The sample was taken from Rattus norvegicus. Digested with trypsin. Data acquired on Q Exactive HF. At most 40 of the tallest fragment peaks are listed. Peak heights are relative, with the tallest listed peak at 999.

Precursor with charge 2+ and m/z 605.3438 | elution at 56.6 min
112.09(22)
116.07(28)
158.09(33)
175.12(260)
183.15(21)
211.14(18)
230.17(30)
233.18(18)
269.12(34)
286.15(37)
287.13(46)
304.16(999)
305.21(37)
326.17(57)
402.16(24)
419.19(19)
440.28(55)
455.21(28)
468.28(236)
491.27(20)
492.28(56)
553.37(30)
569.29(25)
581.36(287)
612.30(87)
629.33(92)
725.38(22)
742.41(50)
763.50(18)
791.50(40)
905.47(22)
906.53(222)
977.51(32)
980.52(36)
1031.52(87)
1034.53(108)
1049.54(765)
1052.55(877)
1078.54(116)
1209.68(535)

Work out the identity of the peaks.
112.09 (R-NH3 immonium); 158.09 (y1-NH3); 175.12 (y1); 183.15 (internal-LP-CO); 211.14 (internal-LP); 286.15 (y2-H2O); 287.13 (y2-NH3); 304.16 (y2); 305.21 (intact tag); 326.17 (internal-PLD); 402.16 (y3-NH3); 419.19 (y3); 440.28 (a1); 455.21 (internal-PLDE); 468.28 (b1); 553.37 (a2); 581.36 (b2); 612.30 (y5-NH3); 629.33 (y5); 725.38 (y6-NH3); 742.41 (y6); 763.50 (a4); 791.50 (b4); 906.53 (b5); 1209.68 (prec)

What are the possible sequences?
[TMTpro]-YLPLDER
Estimated probability: 0.99
Other candidates: none

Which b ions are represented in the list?
b1, b2, b4 and b5.

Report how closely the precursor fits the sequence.
m/z calculated: 605.3436. Resulting error: +0.4 ppm.

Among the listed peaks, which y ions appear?
y1, y2, y3, y5 and y6.